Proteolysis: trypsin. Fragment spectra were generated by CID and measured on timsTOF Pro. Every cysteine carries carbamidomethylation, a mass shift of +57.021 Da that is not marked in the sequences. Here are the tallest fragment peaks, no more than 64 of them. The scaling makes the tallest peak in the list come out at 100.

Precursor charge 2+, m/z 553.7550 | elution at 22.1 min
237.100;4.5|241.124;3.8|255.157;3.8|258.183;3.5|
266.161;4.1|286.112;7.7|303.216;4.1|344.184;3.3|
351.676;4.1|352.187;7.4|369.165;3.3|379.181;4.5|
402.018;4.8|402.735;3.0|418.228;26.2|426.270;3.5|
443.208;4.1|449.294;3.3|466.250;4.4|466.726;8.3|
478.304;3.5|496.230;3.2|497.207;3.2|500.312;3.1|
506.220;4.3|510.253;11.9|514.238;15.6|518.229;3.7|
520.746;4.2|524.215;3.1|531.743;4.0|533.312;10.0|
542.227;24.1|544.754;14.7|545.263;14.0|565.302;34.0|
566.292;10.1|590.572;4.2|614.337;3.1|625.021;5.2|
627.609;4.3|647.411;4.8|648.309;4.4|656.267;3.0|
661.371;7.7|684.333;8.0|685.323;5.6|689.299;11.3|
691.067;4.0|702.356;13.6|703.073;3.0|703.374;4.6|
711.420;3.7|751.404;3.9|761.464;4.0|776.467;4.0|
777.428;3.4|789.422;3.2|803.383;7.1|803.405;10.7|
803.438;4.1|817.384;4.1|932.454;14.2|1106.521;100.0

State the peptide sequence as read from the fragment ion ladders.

For precursor m/z 553.7550 and charge 2+: neutral mass 1105.495 Da.

y fragments, read from the C-terminus, starting with one water and one proton (19.018):
y? 418.228: +399.210 = an unassigned stretch
y? 565.302: +147.074 = F
y? 702.356: +137.054 = H
y? 803.405: +101.049 = T
y? 932.454: +129.049 = E
Gap from the last y ion to MH+: 174.05 = a mass that would fit S + S

Beginning at a proton (1.007), read the b ions from the N-terminus:
b? 542.227: +541.220 = an unassigned stretch
b? 689.299: +147.072 = F
Final b -> MH+ less water: 399.19 = an unassigned stretch

Sequence with mass gaps: {174.05}ETHF{399.210}.

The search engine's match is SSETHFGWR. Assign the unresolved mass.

SS weighs 174.064, for the gap of 174.05.
GWR weighs 399.202, for the gap of 399.210.
Whole peptide: calculated 1105.494 Da, measured 1105.495.

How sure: 99%
Interpreted peaks: 418.228 y3, 565.302 y4, 702.356 y5, 803.405 y6, 932.454 y7, 466.726 y7²⁺, 542.227 b5, 689.299 b6, 685.323 y5-NH3, 524.215 b5-H2O, 544.754 parent-H2O²⁺, 1106.521 parent, 443.208 int(THFG)